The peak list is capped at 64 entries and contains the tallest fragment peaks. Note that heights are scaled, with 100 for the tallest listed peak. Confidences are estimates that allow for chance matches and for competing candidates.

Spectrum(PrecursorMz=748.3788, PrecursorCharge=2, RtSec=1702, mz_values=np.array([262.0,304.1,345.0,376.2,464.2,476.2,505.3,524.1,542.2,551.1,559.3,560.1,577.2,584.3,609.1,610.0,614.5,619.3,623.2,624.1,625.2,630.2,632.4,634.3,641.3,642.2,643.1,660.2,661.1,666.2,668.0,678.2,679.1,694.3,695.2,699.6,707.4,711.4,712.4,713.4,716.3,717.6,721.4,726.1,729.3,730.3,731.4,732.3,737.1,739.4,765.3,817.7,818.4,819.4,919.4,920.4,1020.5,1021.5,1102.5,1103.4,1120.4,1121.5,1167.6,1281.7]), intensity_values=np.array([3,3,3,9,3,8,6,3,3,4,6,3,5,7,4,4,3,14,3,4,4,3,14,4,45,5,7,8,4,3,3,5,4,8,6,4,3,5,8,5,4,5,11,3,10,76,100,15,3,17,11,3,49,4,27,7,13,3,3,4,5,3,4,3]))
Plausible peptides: {"TLNM(ox)TTSPEEK(tmt)": "almost certain, 99%"}
Formula: C59[13C]4H107N14[15N]O24S | Monoisotopic mass: 1494.7439 Da | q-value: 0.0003 | Source protein: GMP synthase [glutamine-hydrolyzing] (GMPS, P49915) | Species: Homo sapiens | Observed mass: 1494.743 Da
Peak identities: 376.2 (y1 +K(tmt)), 505.3 (y2 +E), 634.3 (y3 +E), 731.4 (y4 +P), 818.4 (y5 +S), 919.4 (y6 +T), 1020.5 (y7 +T), 1167.6 (y8 +M(ox)), 584.3 (y8^2+), 1281.7 (y9 +N), 641.3 (y9^2+), 476.2 (b4), 577.2 (b5 +T), 678.2 (b6 +T), 765.3 (b7 +S), 1120.4 (b10 +PEE), 632.4 (y9-H2O^2+), 559.3 (b5-H2O), 660.2 (b6-H2O), 1102.5 (b10-H2O), 1103.4 (b10-NH3), 739.4 (parent-H2O^2+), 560.1 (b5-H2O iso1), 661.1 (b6-H2O iso1), 732.3 (y4 iso1), 819.4 (y5 iso1), 920.4 (y6 iso1), 1021.5 (y7 iso1), 1121.5 (b10 iso1)

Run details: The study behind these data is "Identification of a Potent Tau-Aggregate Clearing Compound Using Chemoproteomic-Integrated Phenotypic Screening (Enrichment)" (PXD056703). Material from Homo sapiens was analysed. Recorded for this sample: strain: SH-SY5Y; material: cell lysate; extract: streptavidin enrichment of probe-labelled proteins. Peptides were generated by digestion with trypsin. Fragmentation by CID; spectra measured on Orbitrap Fusion Lumos. The fragment scans are low resolution (about ±0.5 m/z).